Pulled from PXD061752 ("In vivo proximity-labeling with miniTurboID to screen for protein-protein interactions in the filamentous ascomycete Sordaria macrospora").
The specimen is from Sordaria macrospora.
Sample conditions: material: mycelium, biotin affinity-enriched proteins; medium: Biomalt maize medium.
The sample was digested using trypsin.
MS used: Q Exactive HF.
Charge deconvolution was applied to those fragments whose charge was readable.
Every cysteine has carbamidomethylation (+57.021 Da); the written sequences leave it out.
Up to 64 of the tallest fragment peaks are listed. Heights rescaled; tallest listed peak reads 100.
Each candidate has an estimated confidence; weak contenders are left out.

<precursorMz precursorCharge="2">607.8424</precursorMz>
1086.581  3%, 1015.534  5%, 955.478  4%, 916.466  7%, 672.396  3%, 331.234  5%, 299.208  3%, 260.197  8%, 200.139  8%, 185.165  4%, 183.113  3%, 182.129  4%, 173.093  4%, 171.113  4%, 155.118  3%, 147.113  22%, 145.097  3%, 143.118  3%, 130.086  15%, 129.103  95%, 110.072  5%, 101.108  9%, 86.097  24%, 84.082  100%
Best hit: KAVEDAQAAALK
Match probability: 99%
Modified residues: none
Chemical formula: C52H91N15O18
Monoisotopic mass: 1213.6667 Da
Precursor mass error: +3.0 ppm
Matched intensity: 92%
Cleavages seen: 7 of 11
Protein match: Uncharacterized protein (SMACR_02671, A0A8S9A356)
Residues: 124-135
Species: Sordaria macrospora
Order not shown by the fragments: E4-D5, A6-A9
Marked peaks: 147.113 [y1], 260.197 [y2], 331.234 [y3], 672.396 [y7], 916.466 [y9], 1015.534 [y10], 1086.581 [y11], 200.139 [b2], 299.208 [b3], 955.478 [b10], 129.103 [y1-H2O], 130.086 [y1-NH3], 182.129 [b2-H2O], 183.113 [b2-NH3], 101.108 [a1], 84.082 [immonium K-NH3], 86.097 [immonium L/I]